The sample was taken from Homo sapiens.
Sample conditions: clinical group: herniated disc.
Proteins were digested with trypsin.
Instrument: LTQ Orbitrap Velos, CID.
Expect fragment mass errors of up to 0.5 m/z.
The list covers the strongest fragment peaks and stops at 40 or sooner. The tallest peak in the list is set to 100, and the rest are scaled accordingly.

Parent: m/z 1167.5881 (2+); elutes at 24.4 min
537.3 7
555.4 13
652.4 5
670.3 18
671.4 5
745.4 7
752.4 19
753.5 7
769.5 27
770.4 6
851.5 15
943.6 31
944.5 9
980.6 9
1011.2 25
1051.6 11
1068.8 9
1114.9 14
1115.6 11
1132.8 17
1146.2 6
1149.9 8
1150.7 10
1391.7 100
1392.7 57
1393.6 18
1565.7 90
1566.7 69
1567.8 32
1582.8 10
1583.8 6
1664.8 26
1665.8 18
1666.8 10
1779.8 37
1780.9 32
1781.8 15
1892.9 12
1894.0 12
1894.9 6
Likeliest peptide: VVDKIDVC(+71.04)PENAEVTLTDFR, probability 90%
Calculated mass: 2333.1573 Da
Explained intensity: 81%
Backbone bonds with an ion: 11 of 19
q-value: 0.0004
From protein: Cartilage oligomeric matrix protein (COMP, P49747)
Fragment ions: 1391.7 y12, 1565.7 y13, 1566.7 y13+i, 1392.7 y12+i, 1779.8 y15, 1780.9 y15+i, 943.6 b8, 769.5 b7, 1664.8 y14, 1011.2 y17^2, 752.4 y6 or b7-NH3, 670.3 b6, 1665.8 y14+i, 851.5 y7, 555.4 b5, 1894.0 y16+i, 1892.9 y16, 1051.6 y9, 1582.8 b14, 944.5 b8+i, 1068.8 y18^2, 980.6 y8, 537.3 b5-H2O, 770.4 b7+i, 1583.8 b14+i, 671.4 b6+i, 652.4 b6-H2O